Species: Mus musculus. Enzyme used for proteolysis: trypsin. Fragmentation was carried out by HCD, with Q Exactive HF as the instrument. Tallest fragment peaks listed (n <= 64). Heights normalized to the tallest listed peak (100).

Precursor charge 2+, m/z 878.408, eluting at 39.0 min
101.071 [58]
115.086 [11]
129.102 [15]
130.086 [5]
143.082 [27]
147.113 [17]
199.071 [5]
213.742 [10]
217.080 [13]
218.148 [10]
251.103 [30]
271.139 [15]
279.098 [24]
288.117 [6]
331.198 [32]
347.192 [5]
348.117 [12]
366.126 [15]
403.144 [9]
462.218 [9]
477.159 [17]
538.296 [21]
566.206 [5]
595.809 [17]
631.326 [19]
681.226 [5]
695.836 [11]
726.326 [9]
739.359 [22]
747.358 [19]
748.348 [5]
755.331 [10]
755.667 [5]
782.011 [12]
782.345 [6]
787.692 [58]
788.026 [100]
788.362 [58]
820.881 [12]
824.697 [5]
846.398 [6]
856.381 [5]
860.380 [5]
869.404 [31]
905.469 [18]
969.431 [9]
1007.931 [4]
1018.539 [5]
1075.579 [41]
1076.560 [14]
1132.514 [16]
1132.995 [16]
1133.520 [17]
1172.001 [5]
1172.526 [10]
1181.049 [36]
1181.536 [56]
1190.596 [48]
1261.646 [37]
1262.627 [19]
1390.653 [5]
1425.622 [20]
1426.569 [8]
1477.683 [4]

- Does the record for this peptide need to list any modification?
  None.

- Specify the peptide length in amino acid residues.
  It has 16 residues.

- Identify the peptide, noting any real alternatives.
  DYSEADGLSERTTPSK
Certainty: confident

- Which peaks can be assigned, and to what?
  - y1-H2O+, 129.102
- y1-NH3+, 130.086
- y1+, 147.113
- a2+, 251.103
- b2+, 279.098
- int. SEA, 288.117
- y3+, 331.198
- b3-H2O+, 348.117
- b3+, 366.126
- int. SEAD, 403.144
- b4-H2O+, 477.159
- y10++, 538.296
- b5+, 566.206
- y11++, 595.809
- y12++, 631.326
- b6+, 681.226
- y13++, 695.836
- y14++, 739.359
- y15++, 820.881
- p-H2O++, 869.404
- y8+, 905.469
- y9+, 1018.539
- y10+, 1075.579
- y11+, 1190.596
- y12+, 1261.646
- b13+, 1425.622

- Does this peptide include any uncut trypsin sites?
  1; cleavage was missed after R11.

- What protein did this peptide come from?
  Band 4.1-like protein 1 (Epb41l1, Q9Z2H5), residues 67 to 82.